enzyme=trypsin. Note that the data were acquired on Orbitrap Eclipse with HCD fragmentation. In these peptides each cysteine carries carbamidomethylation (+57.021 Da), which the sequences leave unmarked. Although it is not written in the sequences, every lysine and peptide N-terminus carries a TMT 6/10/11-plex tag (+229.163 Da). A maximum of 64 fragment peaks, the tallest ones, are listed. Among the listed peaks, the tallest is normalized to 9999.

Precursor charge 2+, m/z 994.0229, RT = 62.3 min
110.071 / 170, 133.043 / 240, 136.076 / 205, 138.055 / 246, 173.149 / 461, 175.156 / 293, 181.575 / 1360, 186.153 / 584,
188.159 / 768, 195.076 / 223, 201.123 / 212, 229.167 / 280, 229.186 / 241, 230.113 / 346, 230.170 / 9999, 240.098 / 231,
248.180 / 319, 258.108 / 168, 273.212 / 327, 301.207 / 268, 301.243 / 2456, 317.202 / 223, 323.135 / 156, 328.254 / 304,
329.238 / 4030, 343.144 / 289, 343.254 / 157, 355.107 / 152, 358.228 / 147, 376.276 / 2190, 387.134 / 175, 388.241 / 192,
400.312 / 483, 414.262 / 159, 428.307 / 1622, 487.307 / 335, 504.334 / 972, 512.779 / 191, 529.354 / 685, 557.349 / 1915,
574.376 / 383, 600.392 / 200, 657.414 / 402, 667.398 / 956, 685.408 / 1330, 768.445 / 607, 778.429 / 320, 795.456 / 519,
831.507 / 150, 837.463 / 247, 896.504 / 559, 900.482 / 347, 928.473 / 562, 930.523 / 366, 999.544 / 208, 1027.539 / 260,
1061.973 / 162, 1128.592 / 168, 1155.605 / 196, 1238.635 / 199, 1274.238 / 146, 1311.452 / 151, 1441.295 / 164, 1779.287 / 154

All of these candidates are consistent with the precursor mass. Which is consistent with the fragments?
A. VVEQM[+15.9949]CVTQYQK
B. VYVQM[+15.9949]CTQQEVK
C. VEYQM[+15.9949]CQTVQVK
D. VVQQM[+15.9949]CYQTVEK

Chosen: A (VVEQM[+15.9949]CVTQYQK).

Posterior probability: 99%
Fragment matches: 133.043 [C(cam) immonium], 136.076 [Y immonium], 201.123 [internal VT], 230.113 [internal TQ], 230.170 [cleaved tag], 240.098 [internal EQ-18], 258.108 [internal EQ], 301.243 [a1], 329.238 [b1], 376.276 [y1], 400.312 [a2], 428.307 [b2], 487.307 [y2-17], 504.334 [y2], 529.354 [a3], 557.349 [b3], 657.414 [a4], 667.398 [y3], 685.408 [b4], 768.445 [b5-64], 778.429 [y4-17], 795.456 [y4], 896.504 [y5], 928.473 [b6-64], 1027.539 [b7-64], 1128.592 [b8-64], 1155.605 [y7], 1238.635 [y8-64]